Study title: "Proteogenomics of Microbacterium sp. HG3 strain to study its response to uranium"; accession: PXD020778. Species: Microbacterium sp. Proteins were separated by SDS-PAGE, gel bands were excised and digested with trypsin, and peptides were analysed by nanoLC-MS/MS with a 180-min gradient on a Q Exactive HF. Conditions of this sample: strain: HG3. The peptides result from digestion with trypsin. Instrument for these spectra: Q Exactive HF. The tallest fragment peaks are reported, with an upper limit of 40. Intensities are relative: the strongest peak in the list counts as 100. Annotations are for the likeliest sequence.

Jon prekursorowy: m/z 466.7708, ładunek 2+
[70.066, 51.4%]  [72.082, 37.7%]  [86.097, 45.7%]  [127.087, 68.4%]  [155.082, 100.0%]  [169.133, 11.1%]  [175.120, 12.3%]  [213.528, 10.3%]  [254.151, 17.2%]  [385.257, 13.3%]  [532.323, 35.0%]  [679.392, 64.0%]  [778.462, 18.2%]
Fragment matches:
imm. P: 70.066
imm. V: 72.082
imm. L/I: 86.097
a2: 127.087
b2: 155.082
y1: 175.120
b3: 254.151
y3: 385.257
y4: 532.323
y5: 679.392
y6: 778.462
Top candidate: GPVFFPLR [firm, 99%]
Molecular formula: C47H69N11O9; Theoretical neutral mass: 931.5280 Da; Explained intensity: 96%; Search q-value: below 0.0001; Order not shown by the fragments: G1-P2, P6-L7